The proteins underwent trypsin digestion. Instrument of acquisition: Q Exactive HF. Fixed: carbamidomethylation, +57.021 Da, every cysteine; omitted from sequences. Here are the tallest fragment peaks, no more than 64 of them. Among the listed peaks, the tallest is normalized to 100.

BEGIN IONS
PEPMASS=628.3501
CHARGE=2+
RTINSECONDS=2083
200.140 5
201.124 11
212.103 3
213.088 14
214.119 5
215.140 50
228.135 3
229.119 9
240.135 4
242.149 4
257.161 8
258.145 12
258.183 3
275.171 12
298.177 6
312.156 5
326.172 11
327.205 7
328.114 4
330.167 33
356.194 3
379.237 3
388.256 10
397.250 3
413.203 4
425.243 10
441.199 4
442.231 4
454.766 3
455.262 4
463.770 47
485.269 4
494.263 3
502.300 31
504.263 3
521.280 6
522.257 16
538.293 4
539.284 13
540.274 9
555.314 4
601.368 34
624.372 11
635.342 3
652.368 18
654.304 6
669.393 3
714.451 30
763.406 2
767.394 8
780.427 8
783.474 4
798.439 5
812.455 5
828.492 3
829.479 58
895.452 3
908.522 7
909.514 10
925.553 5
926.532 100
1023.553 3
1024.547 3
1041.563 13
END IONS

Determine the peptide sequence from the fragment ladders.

For the precursor at m/z 628.3501 in charge state 2+, the neutral mass is 1254.686 Da.

We read the y series from the C-terminus, starting from water plus a proton (19.018):
y2 275.171: +256.153 = a mass that would fit K + Q
y3 388.256: +113.085 = L/I
y4 502.300: +114.044 = N
y5 601.368: +99.068 = V
y6 714.451: +113.083 = L/I
y7 829.479: +115.028 = a gap consistent with D
y8 926.532: +97.053 = P
y9 1041.563: +115.031 = D
From the end of the y ladder to the whole peptide (MH+): 214.13 = a mass that would fit L/I + T

In the b series, reading runs from the N-terminus and begins at a proton (1.007):
b2 215.140: +214.133 = a mass that would fit L/I + T
b3 330.167: +115.027 = D

Combined: <214.133>DP<115.028>LVNL<256.153>. These steps give only the mass of each gap. Any L could be I.

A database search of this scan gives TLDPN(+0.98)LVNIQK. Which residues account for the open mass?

TL weighs 214.132, for the gap of 214.133.
N(+0.98) weighs 115.027, for the gap of 115.028.
QK weighs 256.154, for the gap of 256.153.
The whole peptide comes to 1254.682 Da, against 1254.686 measured.

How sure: very high, 99%
Fragment matches: 200.140 int(NI-CO); 201.124 int(LD-CO); 213.088 int(DP); 214.119 int(VN); 215.140 b2+; 228.135 int(NI); 229.119 int(LD); 242.149 int(IQ); 257.161 y2-H2O+; 258.145 y2-NH3+; 275.171 y2+; 312.156 b3-H2O+; 326.172 int(LDP); 327.205 int(LVN); 328.114 int(DPN(+0.98)); 330.167 b3+; 356.194 int(NIQ); 388.256 y3+; 425.243 int(PN(+0.98)LV); 441.199 int(LDPN(+0.98)); 442.231 int(N(+0.98)LVN); 455.262 int(VNIQ); 463.770 y8++; 485.269 y4-NH3+; 502.300 y4+; 521.280 y9++; 539.284 int(PN(+0.98)LVN); 601.368 y5+; 652.368 int(PN(+0.98)LVNI); 714.451 y6+; 812.455 y7-NH3+; 829.479 y7+; 909.514 y8-NH3+; 926.532 y8+; 1023.553 y9-H2O+; 1024.547 y9-H2O+ isotope; 1041.563 y9+